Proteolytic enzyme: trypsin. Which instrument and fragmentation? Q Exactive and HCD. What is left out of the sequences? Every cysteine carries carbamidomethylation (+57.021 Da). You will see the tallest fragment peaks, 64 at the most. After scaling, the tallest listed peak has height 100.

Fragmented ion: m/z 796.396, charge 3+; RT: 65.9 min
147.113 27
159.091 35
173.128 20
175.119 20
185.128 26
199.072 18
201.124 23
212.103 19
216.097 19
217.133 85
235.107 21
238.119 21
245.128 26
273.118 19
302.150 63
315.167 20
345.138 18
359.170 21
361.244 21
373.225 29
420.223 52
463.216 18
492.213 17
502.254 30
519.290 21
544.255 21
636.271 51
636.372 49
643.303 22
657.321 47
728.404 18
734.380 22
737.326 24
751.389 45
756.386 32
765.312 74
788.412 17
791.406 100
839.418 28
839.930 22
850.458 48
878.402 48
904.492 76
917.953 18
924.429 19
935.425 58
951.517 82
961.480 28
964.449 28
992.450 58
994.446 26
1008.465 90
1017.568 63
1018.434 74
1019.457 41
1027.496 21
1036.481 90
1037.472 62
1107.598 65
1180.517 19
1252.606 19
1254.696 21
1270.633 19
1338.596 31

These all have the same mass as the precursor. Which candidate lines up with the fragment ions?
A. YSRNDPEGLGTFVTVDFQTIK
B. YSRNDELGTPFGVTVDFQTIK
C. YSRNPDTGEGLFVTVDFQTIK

Pick B, YSRNDELGTPFGVTVDFQTIK. Compare the matched b and y ions: 7 for A, 13 for B and 6 for C.

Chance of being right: 90%
Ions assigned:
| m/z | ion |
|---|---|
| 147.113 | y1 |
| 302.150 | int(PFG) |
| 361.244 | y3 |
| 463.216 | int(TVDF) |
| 636.271 | b5 |
| 636.372 | y5 |
| 734.380 | y6-NH3 |
| 737.326 | a6 |
| 751.389 | y6 |
| 765.312 | b6 |
| 850.458 | y7 |
| 878.402 | b7 |
| 935.425 | b8 |
| 951.517 | y8 |
| 1019.457 | b9-NH3 |
| 1036.481 | b9 |
| 1107.598 | y10 |
| 1254.696 | y11 |